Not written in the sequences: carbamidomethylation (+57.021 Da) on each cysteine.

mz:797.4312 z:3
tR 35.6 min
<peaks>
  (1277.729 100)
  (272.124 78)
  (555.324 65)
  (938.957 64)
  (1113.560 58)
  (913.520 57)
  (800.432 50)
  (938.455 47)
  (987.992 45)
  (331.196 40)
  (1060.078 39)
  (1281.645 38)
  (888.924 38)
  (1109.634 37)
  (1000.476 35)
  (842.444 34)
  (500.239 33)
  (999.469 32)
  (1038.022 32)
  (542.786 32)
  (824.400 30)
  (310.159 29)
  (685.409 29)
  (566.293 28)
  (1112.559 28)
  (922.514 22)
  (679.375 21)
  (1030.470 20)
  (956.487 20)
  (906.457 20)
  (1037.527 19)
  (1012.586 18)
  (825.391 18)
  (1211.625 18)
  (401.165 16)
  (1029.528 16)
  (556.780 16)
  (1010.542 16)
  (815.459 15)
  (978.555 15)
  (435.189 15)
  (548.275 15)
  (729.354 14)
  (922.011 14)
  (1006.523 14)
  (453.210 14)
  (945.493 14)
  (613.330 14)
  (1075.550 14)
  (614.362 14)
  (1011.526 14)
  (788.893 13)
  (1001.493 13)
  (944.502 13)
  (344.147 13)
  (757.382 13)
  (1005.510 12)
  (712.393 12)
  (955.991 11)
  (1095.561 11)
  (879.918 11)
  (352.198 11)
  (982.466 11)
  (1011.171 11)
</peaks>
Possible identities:
#1 DGVYLDVTHIPAPVLDAK(+226.08)IK	highly likely
Mods: biotinylation on K18
Formula: C110H176N26O31S
Precursor error: +0.1 ppm
Protein: succinate dehydrogenase (sdhA, A0A7Y4IDG7)
Protein positions: 320-339
Matched peaks: 272.124 b3, 352.198 int THI, 435.189 b4, 453.210 int DVTH, 548.275 b5, 555.324 y8²⁺, 614.362 y3, 685.409 y4, 800.432 y5, 913.520 y6, 922.011 y15²⁺, 922.514 y15²⁺ M+1, 978.555 y16²⁺, 982.466 b9-H2O, 1000.476 b9, 1012.586 y7, 1060.078 y17²⁺, 1109.634 y8, 1113.560 b10, 1277.729 y10, 1281.645 b12

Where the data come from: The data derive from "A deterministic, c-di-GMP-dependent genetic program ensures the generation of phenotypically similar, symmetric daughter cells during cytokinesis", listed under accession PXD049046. This sample is of Myxococcus xanthus origin. Conditions of this sample: material: cells; treatment: biotin 100 µM and cephalexin 35 µg/ml; time: 4 h; medium: 1% CTT liquid medium; extract: streptavidin enrichment of biotinylated proteins, on-bead tryptic digest. The peptides result from digestion with trypsin. Instrument = Orbitrap Exploris 480; fragmentation = HCD.